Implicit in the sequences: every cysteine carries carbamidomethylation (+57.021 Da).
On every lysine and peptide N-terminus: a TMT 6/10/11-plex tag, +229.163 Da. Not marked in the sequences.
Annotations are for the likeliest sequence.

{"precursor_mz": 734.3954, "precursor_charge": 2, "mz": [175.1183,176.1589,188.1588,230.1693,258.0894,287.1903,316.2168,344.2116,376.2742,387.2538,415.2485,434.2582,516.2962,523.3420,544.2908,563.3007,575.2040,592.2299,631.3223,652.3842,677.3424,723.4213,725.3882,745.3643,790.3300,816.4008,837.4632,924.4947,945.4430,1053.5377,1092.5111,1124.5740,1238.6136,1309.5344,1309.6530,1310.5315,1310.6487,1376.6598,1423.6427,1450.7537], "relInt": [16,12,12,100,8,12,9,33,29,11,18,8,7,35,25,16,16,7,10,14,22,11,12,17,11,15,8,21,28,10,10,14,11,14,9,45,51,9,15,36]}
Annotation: 230.1693 (tag ion), 316.2168 (a1), 344.2116 (b1), 376.2742 (y1), 387.2538 (a2), 415.2485 (b2), 516.2962 (a3), 523.3420 (y2), 544.2908 (b3), 631.3223 (b4), 652.3842 (y3), 723.4213 (y4), 725.3882 (precursor-H2O 2+), 745.3643 (b5), 816.4008 (b6), 837.4632 (y5), 924.4947 (y6), 945.4430 (b7), 1053.5377 (y7), 1092.5111 (b8), 1124.5740 (y8)
Rank 1: NAESNAEFK
Match confidence: very strong, 99%
Could also be: none
Modifications: only the fixed ones; Chemical formula: C58[13C]8H104N14[15N]2O21; Theoretical neutral mass: 1466.7771 Da; Precursor error: -0.6 ppm; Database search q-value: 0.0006; Order not fixed by the main ion series: none

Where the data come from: Source organism: Nematostella vectensis. Sample conditions: material: decellularized mesoglea (extracellular matrix). Protease used: trypsin. Mass spectrometer used: Q Exactive.